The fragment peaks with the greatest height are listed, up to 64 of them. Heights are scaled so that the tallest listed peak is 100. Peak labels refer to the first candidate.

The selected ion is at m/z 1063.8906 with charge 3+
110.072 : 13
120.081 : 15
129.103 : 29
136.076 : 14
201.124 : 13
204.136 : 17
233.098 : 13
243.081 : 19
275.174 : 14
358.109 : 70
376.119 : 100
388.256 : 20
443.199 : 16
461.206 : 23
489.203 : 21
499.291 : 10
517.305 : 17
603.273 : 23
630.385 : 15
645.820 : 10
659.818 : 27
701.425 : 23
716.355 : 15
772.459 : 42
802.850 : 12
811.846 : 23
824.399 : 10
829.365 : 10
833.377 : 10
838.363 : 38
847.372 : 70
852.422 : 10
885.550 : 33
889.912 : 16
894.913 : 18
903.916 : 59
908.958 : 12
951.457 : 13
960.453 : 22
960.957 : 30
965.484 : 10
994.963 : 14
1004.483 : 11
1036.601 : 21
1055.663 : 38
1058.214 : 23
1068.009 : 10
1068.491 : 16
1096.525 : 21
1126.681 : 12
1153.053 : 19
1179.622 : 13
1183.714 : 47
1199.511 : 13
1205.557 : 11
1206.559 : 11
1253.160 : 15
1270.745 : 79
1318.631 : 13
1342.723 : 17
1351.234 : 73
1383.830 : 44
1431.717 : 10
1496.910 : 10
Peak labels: 204.136 -> y2, 275.174 -> y3, 388.256 -> y4, 517.305 -> y5, 630.385 -> y6, 701.425 -> y7, 772.459 -> y8, 885.550 -> y9, 1055.663 -> y11, 1126.681 -> y12, 1183.714 -> y13, 1270.745 -> y14, 1383.830 -> y15, 1496.910 -> y16, 1179.622 -> y24++, 1253.160 -> y25++, 1351.234 -> y27++, 376.119 -> b3, 489.203 -> b4, 1199.511 -> b10, 811.846 -> b14++, 847.372 -> b15++, 903.916 -> b16++, 960.453 -> b17++, 1068.009 -> b20++, 1096.525 -> b21++, 1153.053 -> b22++, 129.103 -> y1-H2O, 499.291 -> y5-H2O, 1342.723 -> y27-NH3++, 243.081 -> b2-H2O, 358.109 -> b3-H2O, 951.457 -> b8-H2O, 802.850 -> b14-H2O++, 838.363 -> b15-H2O++, 894.913 -> b16-H2O++, 994.963 -> b18-H2O++, 233.098 -> a2, 461.206 -> a4, 1058.214 -> prec-NH3+++, 201.124 -> internal-IS, 110.072 -> imm H, 120.081 -> imm F, 960.957 -> b17++ 13C
Putative peptide: EMDIPVFHDDQHGTAIISGAGLIAALELAGK
Match confidence: 0.99
Runners-up: nothing close
Elemental formula: C141H225N37O45S
Precursor mass error: +10.1 ppm
Explained intensity: 82%
Bond coverage: 21 of 30
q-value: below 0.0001
From protein: NADP-dependent malic enzyme-related protein (DVU_0414, Q72F04)
Observed mass: 3188.650 Da

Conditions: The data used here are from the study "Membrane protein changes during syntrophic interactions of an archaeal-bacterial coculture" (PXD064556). The study's record names Nitratidesulfovibrio vulgaris str. Hildenborough and Methanococcus maripaludis S2. Sample details: material: whole cells; medium: CCMA medium, anaerobic, 37 °C; time: stationary phase. Digest: trypsin. Measured on Orbitrap Exploris 480 (HCD).